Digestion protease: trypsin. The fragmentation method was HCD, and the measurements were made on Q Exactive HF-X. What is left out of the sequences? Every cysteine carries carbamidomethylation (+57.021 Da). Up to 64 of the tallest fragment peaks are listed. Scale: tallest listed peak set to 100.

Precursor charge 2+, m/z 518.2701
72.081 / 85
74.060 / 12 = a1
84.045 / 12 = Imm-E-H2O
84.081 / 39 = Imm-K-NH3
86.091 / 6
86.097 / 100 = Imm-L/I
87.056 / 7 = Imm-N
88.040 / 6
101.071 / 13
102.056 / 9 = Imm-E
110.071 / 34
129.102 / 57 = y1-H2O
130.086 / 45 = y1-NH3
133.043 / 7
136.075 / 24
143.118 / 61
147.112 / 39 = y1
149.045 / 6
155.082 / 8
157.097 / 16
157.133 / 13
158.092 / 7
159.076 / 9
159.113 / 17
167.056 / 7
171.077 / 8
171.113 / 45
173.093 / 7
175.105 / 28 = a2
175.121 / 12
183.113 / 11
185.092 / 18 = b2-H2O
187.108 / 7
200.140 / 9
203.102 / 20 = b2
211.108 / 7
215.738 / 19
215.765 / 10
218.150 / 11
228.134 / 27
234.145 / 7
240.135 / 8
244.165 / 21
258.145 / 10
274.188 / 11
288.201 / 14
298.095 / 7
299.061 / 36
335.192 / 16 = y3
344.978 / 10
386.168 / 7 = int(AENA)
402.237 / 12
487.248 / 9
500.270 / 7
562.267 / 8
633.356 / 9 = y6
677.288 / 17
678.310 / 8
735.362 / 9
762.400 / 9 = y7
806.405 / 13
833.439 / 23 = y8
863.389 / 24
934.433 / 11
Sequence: TTAENAISTK, probability 99%
PTMs: none | Mass error: +1.2 ppm | Intensity explained: 38% | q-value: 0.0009 | Observed mass: 1034.526 Da | Residues whose order the peaks leave open: N5-I7, S8-T9